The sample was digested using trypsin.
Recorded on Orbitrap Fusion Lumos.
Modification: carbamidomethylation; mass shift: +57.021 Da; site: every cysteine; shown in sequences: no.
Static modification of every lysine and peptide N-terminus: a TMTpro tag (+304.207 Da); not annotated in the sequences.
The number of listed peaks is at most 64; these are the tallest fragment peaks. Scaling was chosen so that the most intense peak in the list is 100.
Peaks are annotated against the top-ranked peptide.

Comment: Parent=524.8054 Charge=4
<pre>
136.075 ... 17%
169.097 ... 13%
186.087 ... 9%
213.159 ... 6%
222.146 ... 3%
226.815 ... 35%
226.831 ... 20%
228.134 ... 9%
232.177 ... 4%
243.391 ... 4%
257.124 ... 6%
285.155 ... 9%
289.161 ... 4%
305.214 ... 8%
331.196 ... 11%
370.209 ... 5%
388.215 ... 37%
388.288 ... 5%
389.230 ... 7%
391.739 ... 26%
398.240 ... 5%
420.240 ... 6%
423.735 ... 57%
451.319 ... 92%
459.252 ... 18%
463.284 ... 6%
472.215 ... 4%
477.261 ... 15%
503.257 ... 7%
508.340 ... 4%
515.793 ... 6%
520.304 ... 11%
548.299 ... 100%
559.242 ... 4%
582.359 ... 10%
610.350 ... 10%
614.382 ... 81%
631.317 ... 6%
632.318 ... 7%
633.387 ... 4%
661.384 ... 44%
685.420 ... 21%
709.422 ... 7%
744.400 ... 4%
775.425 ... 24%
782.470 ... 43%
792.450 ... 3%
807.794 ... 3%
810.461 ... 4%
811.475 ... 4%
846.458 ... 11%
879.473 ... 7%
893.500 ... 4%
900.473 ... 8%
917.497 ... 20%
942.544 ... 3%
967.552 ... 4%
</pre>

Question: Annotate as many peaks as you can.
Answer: 451.319: y1 +K, 614.382: y2 +Y, 685.420: y3 +A, 782.470: y4 +P, 391.739: y4^2, 967.552: y6 +GQ, 420.240: b1 +N(+0.98), 477.261: b2 +G, 548.299: b3 +A, 661.384: b4 +L, 775.425: b5 +N, 846.458: b6 +A, 917.497: b7 +A, 893.500: y5-17, 459.252: b2-18, 900.473: b7-17, 633.387: a4, 520.304: precursor-18^4, 169.097: PA internal, 186.087: NA internal, 213.159: IV internal, 228.134: LN internal, 257.124: NAA internal, 285.155: VGQ internal, 370.209: ALNA internal, 398.240: IVGQ internal, 136.075: imm Y, 305.214: intact tag

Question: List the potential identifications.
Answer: N(+0.98)GALNAAIVGQPAYK
Conf.: 99%
Not ruled out: none found

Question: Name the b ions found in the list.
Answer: b1, b2, b3, b4, b5, b6 and b7.

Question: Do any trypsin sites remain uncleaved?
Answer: No.

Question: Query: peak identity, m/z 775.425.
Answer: Peak m/z 775.425 -> b5: the first 5 residues (NGALN), charge 1+.

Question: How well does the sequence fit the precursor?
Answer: The m/z should be 524.8053 in theory, so the error is +0.1 ppm.